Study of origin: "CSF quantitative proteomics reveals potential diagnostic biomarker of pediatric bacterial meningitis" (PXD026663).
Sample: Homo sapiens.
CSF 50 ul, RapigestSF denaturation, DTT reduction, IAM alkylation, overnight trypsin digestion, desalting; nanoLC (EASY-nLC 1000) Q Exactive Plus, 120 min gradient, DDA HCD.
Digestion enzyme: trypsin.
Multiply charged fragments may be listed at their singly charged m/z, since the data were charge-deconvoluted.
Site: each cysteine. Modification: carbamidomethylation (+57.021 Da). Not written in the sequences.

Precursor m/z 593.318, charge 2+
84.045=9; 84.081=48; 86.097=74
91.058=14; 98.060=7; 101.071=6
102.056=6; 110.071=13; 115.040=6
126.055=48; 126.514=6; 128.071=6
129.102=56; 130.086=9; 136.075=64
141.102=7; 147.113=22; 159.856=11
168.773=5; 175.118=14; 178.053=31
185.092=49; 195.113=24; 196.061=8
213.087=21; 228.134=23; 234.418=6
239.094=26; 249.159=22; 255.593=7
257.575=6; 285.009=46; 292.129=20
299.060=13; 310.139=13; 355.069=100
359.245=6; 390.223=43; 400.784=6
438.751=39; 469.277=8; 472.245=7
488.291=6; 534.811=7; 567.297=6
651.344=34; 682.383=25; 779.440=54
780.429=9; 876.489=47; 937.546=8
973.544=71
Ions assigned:
mz,ion
175.12,y1
472.25,y4
682.38,y6
779.44,y7
390.22,y7++
876.49,y8
438.75,y8++
973.54,y9
213.09,b2
310.14,b3
292.13,b3-H2O
185.09,a2
84.05,imm. E-H2O
86.10,imm. L/I
102.06,imm. E
Potential peptides:
1. DPPPPPLPAER - 99%
Explained intensity: 40% | Source protein: Beta-1,3-N-acetylglucosaminyltransferase lunatic fringe (LFNG, Q8NES3) | Residues: 27-37 | Organism: Homo sapiens | Precursor neutral mass: 1184.621 Da | Residues the ladder does not order: D1-P2, P6-L7, P8-E10